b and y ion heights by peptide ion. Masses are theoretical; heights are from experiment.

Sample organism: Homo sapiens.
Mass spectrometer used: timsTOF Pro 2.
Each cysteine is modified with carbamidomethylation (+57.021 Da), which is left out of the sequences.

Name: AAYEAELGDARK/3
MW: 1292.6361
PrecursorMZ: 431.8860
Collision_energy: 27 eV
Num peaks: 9
330.195 217 y6^2+
374.251 999 y3
489.278 270 y4
546.299 666 y5
576.288 63 y10^2+
659.383 201 y6
788.426 418 y7
859.463 122 y8
988.506 122 y9

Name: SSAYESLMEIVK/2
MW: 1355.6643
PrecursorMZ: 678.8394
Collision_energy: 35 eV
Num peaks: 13
246.108 247 b3
246.181 292 y2
359.265 292 y3
409.172 685 b4
488.308 236 y4
619.348 135 y5
732.432 123 y6
738.330 258 b7
819.464 999 y7
869.371 123 b8
948.507 135 y8
1111.570 730 y9
1182.608 483 y10

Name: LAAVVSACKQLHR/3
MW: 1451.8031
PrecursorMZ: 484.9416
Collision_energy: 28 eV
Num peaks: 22
185.128 205 b2
256.166 151 b3
312.178 190 y2
341.211 244 y5^2+
355.234 201 b4
421.227 201 y6^2+
425.262 108 y3
456.745 306 y7^2+
500.261 999 y8^2+
541.334 147 b6
549.795 368 y9^2+
553.320 655 y4
599.330 116 y10^2+
634.848 476 y11^2+
639.853 85 b12^2+
670.367 329 y12^2+
681.415 244 y5
841.446 213 y6
912.483 159 y7
999.515 244 y8
1098.584 182 y9
1197.652 89 y10

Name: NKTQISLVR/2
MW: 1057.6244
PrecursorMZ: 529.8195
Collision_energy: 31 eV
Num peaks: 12
243.145 303 b2
274.187 84 y2
344.193 71 b3
387.271 432 y3
472.251 200 b4
474.303 406 y4
585.336 77 b5
587.388 612 y5
715.446 999 y6
785.452 239 b7
816.494 877 y7
944.589 168 y8

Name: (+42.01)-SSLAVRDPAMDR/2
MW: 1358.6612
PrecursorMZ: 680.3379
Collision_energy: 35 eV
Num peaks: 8
330.166 580 b3
401.203 118 b4
500.271 333 b5
589.276 967 y5
656.373 107 b6
704.303 387 y6
771.400 999 b7
1185.557 301 b11